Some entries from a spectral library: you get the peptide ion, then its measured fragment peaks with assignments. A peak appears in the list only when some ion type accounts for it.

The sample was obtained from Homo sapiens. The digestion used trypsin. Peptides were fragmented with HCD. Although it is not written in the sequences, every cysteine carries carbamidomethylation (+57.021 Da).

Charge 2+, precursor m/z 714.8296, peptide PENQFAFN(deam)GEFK
pk 101.07 216 Q immonium
pk 102.06 199 E immonium
pk 120.08 999 F immonium
pk 129.10 612 y1-H2O
pk 130.09 338 y1-NH3
pk 147.11 561 y1
pk 159.08 129 int. GE-CO
pk 187.07 145 int. GE
pk 199.11 922 a2
pk 227.10 983 b2
pk 243.11 284 int. NQ
pk 294.18 592 y2
pk 302.10 139 int. N(deam)GE
pk 341.15 477 b3
pk 449.17 136 int. FN(deam)GE
pk 469.21 268 b4
pk 480.25 582 y4
pk 595.28 745 y5
pk 616.27 127 b5
pk 670.29 113 b6-NH3
pk 742.34 432 y6
pk 795.37 111 y7-H2O
pk 813.38 572 y7
pk 960.45 450 y8
pk 1071.49 121 y9-NH3
pk 1202.55 318 y10
Reliability: 99%

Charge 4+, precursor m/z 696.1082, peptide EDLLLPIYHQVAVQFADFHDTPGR
pk 101.07 164 Q immonium
pk 102.06 127 a1
pk 110.07 514 H immonium
pk 120.08 500 F immonium
pk 136.08 141 Y immonium
pk 175.12 143 y1
pk 183.15 482 int. LP-CO
pk 199.18 346 int. LL-CO
pk 211.14 470 int. LP
pk 217.08 186 a2
pk 227.07 425 b2-H2O
pk 227.18 301 int. LL
pk 228.13 154 int. QV
pk 229.12 174 int. DL
pk 245.08 999 b2
pk 266.13 146 int. HQ
pk 299.17 148 int. QVA
pk 301.13 280 int. YH
pk 329.19 402 y3
pk 340.15 439 b3-H2O
pk 341.67 415 y6++
pk 358.16 750 b3
pk 374.21 144 int. PIY
pk 415.20 417 y7++
pk 429.19 139 int. YHQ
pk 430.24 640 y4
pk 453.24 461 b4-H2O
pk 471.25 181 b4
pk 508.24 127 y9++
pk 511.27 130 int. PIYH
pk 545.27 476 y5
pk 581.77 169 y10++
pk 608.97 176 y16+++
pk 637.29 158 y11-NH3++
pk 639.33 210 int. PIYHQ
pk 663.32 151 y17+++
pk 663.66 236 y17+++ isotope
pk 682.33 349 y6
pk 730.85 182 y13++
pk 733.37 985 y19+++
pk 738.40 159 int. PIYHQV
pk 771.06 257 y20+++
pk 780.39 147 y14++
pk 829.40 254 y7
pk 835.91 121 y15-NH3++
pk 844.42 137 y15++
pk 912.95 201 y16++
pk 944.42 254 y8
pk 1015.46 250 y9
pk 1162.53 225 y10
Reliability: 99%

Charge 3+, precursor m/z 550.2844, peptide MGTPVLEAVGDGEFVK
pk 102.06 199 E immonium
pk 104.05 73 M immonium
pk 120.08 999 F immonium
pk 129.10 204 y1-H2O
pk 130.09 122 y1-NH3
pk 143.12 151 int. AV-CO
pk 147.11 256 y1
pk 159.08 45 int. GT
pk 171.11 107 int. AV
pk 173.06 68 int. GD
pk 187.07 60 int. GE
pk 197.13 220 y3++
pk 215.14 64 int. LE-CO
pk 219.15 339 int. FV-CO
pk 243.13 111 int. LE
pk 246.18 108 y2
pk 247.14 145 int. FV
pk 310.21 107 int. PVL
pk 334.14 75 int. GEF
pk 393.25 107 y3
pk 439.26 51 int. PVLE
pk 468.23 67 b5-H2O
pk 486.24 109 b5
pk 579.32 164 y5
pk 581.31 85 b6-H2O
pk 599.32 77 b6
pk 694.34 93 y6
pk 710.36 90 b7-H2O
pk 728.36 74 b7
pk 751.37 521 y7
pk 781.39 103 b8-H2O
pk 799.41 51 b8
pk 850.43 127 y8
pk 921.47 62 y9
Reliability: 99%